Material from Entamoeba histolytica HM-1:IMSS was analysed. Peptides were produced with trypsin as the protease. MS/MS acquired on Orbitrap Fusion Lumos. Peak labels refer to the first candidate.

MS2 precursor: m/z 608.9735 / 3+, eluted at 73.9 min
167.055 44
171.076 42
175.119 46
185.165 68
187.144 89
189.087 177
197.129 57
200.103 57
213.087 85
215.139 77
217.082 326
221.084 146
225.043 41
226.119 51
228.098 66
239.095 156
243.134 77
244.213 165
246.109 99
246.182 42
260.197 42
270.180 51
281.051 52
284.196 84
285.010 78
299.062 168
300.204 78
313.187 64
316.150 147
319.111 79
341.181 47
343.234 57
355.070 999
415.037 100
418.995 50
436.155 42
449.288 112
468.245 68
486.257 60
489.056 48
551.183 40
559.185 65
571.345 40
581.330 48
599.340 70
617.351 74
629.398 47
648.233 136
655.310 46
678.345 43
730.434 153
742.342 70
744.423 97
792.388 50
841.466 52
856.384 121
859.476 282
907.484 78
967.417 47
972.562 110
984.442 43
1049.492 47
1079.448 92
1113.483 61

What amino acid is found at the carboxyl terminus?
Lysine (K).

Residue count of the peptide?
The peptide is 16 residues long.

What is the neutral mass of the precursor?
With 1.00728 as the proton mass, (m/z − 1.00728) × 3 = 1823.899 Da.

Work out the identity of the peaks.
[(246.182, "y(2) +VK"), (197.129, "y(3)++ +F"), (655.310, "y(5) +DM[Oxidation]"), (742.342, "y(6) +S"), (856.384, "y(7) +N"), (984.442, "y(8) +Q"), (1113.483, "y(9) +E"), (217.082, "b(2) +SE"), (316.150, "b(3) +V"), (486.257, "b(5) +LG"), (599.340, "b(6) +L"), (841.466, "b(8) +IE"), (678.345, "y(6)-CH4SO"), (792.388, "y(7)-CH4SO"), (967.417, "y(8)-NH3"), (1049.492, "y(9)-CH4SO"), (468.245, "b(5)-H2O"), (581.330, "b(6)-H2O"), (189.087, "a(2)"), (571.345, "a(6)"), (270.180, "int. VLG"), (284.196, "int. LGL")]

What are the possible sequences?
SEVLGLIEQNSDM[Oxidation]FVK 0.99
Further peaks fit a co-eluting peptide: SGTLELDELLK, charge 2, m/z 609.34; its peaks: b(3) 246.109, y(2) 260.197, y(5) 617.351, y(6) 730.434, y(7) 859.476, y(8) 972.562